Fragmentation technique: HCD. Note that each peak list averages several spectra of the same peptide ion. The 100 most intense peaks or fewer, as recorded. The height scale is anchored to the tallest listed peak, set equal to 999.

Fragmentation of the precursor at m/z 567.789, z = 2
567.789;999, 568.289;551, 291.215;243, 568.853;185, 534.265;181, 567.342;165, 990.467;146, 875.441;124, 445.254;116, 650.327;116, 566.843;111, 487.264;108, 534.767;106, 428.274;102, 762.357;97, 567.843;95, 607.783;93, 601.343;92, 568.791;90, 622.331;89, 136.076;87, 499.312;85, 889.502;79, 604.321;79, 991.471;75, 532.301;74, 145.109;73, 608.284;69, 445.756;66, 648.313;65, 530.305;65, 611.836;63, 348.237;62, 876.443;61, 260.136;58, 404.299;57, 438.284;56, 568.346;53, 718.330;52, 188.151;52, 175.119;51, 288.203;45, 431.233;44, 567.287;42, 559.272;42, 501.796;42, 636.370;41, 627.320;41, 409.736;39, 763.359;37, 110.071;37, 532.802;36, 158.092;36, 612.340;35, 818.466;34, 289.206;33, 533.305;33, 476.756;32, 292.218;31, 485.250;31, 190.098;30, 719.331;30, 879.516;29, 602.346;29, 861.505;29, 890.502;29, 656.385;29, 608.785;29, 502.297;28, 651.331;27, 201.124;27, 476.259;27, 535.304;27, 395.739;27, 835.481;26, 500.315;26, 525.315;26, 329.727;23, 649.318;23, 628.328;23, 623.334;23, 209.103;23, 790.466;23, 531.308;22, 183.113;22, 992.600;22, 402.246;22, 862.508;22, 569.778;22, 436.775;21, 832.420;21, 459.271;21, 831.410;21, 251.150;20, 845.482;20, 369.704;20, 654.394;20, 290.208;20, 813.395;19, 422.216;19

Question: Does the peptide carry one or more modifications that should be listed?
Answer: Yes, namely an iTRAQ 4-plex tag on the N-terminus.

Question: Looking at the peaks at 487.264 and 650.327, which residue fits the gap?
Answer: It works out to 163.063, which fits tyrosine (Y) (residue mass 163.063).

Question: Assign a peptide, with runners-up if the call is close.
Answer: [iTRAQ4plex]-DINYYFR [99%]

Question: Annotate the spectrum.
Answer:
  175.12 y1
  485.25 y3
  648.31 y4
  762.36 y5
  875.44 y6
  260.14 b1
  487.26 b3
  650.33 b4
  813.40 b5
  158.09 y1-NH3
  459.27 a3
  622.33 a4
  559.27 parent-NH3++
  567.79 parent++
  136.08 immonium Y
  145.11 tag ion
  568.29 parent++ isotope
  568.79 parent++ 2nd isotope
  623.33 a4 isotope
  649.32 y4 isotope
  651.33 b4 isotope
  763.36 y5 isotope
  876.44 y6 isotope